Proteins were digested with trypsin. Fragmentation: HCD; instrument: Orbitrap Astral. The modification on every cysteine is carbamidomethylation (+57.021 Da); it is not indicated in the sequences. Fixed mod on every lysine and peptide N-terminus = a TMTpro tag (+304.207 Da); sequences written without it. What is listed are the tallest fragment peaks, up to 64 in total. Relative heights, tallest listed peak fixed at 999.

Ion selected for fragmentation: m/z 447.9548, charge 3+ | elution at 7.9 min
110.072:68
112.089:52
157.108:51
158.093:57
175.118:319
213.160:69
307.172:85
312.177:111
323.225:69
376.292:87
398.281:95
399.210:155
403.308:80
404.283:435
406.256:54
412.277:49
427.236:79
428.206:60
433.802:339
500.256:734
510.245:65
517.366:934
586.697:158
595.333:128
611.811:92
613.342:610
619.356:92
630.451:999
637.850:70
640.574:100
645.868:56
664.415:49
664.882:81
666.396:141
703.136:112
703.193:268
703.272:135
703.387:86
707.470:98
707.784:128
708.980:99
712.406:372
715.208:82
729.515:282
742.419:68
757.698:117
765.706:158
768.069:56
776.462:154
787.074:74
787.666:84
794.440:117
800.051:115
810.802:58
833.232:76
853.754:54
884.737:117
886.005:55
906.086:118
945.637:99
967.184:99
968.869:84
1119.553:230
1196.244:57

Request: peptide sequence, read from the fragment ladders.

A neutral mass of 1340.843 Da follows from the precursor at m/z 447.9548 with charge 3+.

y-ion ladder, read starting at the C-terminus, from H2O plus a proton (19.018):
y1 175.118: +156.100 = R
y2 312.177: +137.059 = H
y3 399.210: +87.033 = S
y4 500.256: +101.046 = T
y5 613.342: +113.086 = L/I
y6 712.406: +99.064 = V
Last y ion to whole peptide (MH+): 629.44 = an unread stretch

b ladder, starting at 1.007 for a proton, read from the N-terminus:
b1 404.283: +403.276 = V with the terminal +304.21
b2 517.366: +113.083 = L/I
b3 630.451: +113.085 = L/I
b4 729.515: +99.064 = V

The spectrum is assigned to VLLVLTSHR, calculated mass 1340.846 Da. Note that the steps do not separate L from I.

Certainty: almost certain, 99%
Ion assignments: 175.12 (y(1)), 312.18 (y(2)), 399.21 (y(3)), 500.26 (y(4)), 613.34 (y(5)), 307.17 (y(5)^2), 712.41 (y(6)), 404.28 (b(1)), 517.37 (b(2)), 630.45 (b(3)), 729.52 (b(4)), 157.11 (y(1)-H2O), 158.09 (y(1)-NH3), 595.33 (y(5)-H2O), 376.29 (a(1)), 213.16 (int. LV), 110.07 (immonium H)